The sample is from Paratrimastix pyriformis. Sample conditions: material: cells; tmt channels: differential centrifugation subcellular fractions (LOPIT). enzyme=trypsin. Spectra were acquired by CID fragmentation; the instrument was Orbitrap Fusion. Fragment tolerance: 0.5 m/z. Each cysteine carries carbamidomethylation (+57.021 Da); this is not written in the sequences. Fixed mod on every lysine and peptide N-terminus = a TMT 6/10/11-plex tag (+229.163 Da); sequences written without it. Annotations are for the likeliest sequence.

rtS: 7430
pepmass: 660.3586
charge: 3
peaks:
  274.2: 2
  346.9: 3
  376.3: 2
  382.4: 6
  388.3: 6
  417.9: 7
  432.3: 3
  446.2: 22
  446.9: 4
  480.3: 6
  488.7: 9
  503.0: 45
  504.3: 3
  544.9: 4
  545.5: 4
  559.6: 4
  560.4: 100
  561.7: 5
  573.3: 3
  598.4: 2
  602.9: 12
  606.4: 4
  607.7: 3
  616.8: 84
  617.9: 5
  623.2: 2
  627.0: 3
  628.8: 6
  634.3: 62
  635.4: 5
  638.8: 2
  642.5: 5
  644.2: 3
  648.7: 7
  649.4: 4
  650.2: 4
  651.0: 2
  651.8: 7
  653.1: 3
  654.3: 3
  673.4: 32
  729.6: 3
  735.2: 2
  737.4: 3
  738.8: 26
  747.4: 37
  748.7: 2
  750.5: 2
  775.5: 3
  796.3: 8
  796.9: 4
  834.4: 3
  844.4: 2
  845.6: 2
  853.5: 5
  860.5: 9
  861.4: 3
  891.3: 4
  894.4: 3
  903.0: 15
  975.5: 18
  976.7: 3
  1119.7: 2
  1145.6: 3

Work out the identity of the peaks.
y2+	274.2
y3+	388.3
y5+	634.3
y6+	747.4
y7+	860.5
y8+	975.5
y8++	488.7
y9++	544.9
y10+	1145.6
y10++	573.3
y14++	750.5
b2+	480.3
b7++	446.2
b8++	503.0
b9+	1119.7
b9++	560.4
b10++	616.8
b11++	673.4
b12++	738.8
b14++	853.5
b15++	903.0
y7+ isotope	861.4
y8+ isotope	976.7

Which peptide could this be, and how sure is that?
HIPDAAGLDLLMDNVR, confident, 99%